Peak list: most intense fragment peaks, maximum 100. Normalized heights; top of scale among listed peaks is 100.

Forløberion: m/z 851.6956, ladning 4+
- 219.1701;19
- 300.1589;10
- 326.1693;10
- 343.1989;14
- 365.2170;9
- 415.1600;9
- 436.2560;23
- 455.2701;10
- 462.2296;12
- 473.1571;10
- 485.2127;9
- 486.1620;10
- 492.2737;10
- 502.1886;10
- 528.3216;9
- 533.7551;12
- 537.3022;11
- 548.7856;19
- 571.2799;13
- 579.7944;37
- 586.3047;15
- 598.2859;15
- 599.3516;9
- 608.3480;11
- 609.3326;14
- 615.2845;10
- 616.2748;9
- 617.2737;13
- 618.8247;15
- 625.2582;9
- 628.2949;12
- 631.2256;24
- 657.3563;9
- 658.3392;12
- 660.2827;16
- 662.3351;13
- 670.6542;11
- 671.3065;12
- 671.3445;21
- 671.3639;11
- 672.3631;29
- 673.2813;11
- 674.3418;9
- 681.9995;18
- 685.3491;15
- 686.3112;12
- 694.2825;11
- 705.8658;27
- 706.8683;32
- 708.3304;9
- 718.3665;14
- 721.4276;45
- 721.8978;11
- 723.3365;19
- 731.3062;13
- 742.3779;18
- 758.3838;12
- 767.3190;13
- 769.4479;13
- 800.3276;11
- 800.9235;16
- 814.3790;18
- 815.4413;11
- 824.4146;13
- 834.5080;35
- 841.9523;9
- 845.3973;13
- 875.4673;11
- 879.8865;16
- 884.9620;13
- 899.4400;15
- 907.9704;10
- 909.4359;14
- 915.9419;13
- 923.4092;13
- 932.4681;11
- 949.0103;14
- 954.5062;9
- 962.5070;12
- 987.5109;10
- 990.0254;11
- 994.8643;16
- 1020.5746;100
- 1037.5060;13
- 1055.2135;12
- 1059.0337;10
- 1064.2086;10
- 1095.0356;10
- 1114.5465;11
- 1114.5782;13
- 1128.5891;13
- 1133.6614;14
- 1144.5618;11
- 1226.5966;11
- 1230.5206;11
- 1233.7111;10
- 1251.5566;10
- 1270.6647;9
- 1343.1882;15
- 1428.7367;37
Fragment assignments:
365.2170 y3
436.2560 y4
537.3022 y5
608.3480 y6
721.4276 y7
834.5080 y8
1020.5746 y10
1133.6614 y11
343.1989 b4
660.2827 b7
1270.6647 b12
671.3445 b13++
1428.7367 b14
1059.0337 y21-NH3++
705.8658 b14-H2O++
415.1600 internal-ANND
Call: VVGSDSDKIQQIASISANNDEVIGELIATAFAK 0.90
Formula: C147H243N39O53 | Monoisotopic mass: 3402.7518 Da | Precursor mass error: +0.4 ppm | Matched intensity: 26% | Cleavages seen: 13 of 32 | Protein match: Chaperonin GroEL (groEL, A5FIV1) | Residues: 136-168 | Neutral mass: 3402.753 Da | Order not shown by the fragments: V1-S4, D5-D7, K8-I12, I15-V22, G24-E25, F31-K33

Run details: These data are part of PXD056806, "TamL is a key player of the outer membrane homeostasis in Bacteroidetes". Species sampled: Flavobacterium johnsoniae. Sample conditions: medium: CYE medium. Proteolysis: trypsin. The data come from timsTOF Pro.